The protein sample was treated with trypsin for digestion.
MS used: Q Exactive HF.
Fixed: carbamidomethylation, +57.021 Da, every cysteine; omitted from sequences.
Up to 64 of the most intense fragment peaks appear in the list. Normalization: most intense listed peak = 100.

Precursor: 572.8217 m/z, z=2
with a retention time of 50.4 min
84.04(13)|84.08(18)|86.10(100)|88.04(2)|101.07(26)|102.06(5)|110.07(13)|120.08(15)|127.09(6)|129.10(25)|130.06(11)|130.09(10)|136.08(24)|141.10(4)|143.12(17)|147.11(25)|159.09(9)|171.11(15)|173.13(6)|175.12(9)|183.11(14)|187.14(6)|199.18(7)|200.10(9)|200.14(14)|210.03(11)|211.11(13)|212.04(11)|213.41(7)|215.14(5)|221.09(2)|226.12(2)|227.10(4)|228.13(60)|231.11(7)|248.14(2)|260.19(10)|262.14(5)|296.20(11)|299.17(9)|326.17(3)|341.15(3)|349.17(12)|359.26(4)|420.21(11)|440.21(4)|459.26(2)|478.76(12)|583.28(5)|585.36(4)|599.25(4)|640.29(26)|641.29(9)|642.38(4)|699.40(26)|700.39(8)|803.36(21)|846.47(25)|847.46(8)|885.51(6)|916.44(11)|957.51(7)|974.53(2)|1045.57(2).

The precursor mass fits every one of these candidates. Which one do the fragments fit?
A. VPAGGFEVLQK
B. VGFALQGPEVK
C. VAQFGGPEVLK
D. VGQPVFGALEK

C, that is, VAQFGGPEVLK.

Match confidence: very strong
Peak identities: 84.04 is imm E-H2O | 84.08 is imm K-NH3 | 86.10 is imm L/I | 101.07 is imm Q | 102.06 is imm E | 120.08 is imm F | 129.10 is y_1-H2O | 130.09 is y_1-NH3 | 143.12 is a_2 | 147.11 is y_1 | 171.11 is b_2 | 260.19 is y_2 | 299.17 is b_3 | 326.17 is int(PEV) | 341.15 is int(GGPE) | 359.26 is y_3 | 478.76 is y_9-H2O(2+) | 585.36 is y_5 | 642.38 is y_6 | 699.40 is y_7 | 846.47 is y_8 | 957.51 is y_9-NH3 | 974.53 is y_9 | 1045.57 is y_10
Looks chimeric with: LNIYGYASDK, charge 2, m/z 572.29; its peaks: 228.13 is b_2 | 262.14 is y_2 | 349.17 is y_3 | 420.21 is y_4 | 583.28 is y_5 | 640.29 is y_6 | 803.36 is y_7 | 916.44 is y_8